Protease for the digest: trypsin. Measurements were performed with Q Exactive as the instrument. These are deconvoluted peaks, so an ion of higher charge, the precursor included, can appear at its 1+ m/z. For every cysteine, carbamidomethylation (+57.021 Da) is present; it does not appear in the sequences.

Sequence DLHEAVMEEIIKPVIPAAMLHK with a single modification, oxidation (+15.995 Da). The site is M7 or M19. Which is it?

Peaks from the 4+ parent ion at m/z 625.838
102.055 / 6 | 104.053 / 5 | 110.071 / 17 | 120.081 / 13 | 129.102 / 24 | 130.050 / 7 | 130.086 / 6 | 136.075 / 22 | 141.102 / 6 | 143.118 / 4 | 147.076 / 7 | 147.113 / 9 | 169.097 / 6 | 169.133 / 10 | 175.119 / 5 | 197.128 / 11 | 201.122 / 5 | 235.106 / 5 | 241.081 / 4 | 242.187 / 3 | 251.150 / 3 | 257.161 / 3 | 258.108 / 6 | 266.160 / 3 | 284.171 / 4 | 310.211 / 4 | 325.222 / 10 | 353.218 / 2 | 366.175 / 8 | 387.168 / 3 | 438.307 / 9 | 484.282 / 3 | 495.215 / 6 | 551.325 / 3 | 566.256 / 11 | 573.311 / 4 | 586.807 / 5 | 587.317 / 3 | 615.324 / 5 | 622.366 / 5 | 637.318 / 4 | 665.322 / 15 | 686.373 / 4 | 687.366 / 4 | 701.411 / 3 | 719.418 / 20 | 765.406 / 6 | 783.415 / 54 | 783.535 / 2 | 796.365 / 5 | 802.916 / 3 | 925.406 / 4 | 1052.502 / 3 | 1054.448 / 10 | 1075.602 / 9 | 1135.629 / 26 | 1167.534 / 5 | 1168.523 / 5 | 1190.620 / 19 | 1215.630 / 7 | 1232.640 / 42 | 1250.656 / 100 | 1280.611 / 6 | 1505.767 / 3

Placement on M19 fits y7 at 783.415, b9 at 1054.448 and b11 at 1280.611; placement on M7 does not. The residue carrying it is M19: DLHEAVMEEIIKPVIPAAM[Oxidation]LHK.

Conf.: confident, 99%
Assigned peaks: Imm-E (102.055); Imm-M (104.053); Imm-H (110.071); y1-H2O (129.102); y1-NH3 (130.086); y1 (147.113); a2 (201.122); y2-H2O (266.160); y2 (284.171); PVI internal (310.211); KPV internal (325.222); IPAA internal (353.218); b3 (366.175); PAAM[Oxidation] internal (387.168); IKPV internal (438.307); b4 (495.215); y5-CH4SO (551.325); b5 (566.256); b15³⁺ (573.311); y5 (615.324); y6-CH4SO (622.366); b6 (665.322); y6 (686.373); y7-CH4SO (719.418); y7 (783.415); b7 (796.365); b14²⁺ (802.916); b8 (925.406); b9 (1054.448); y10-NH3 (1075.602); b10 (1167.534); b11 (1280.611); b13 (1505.767)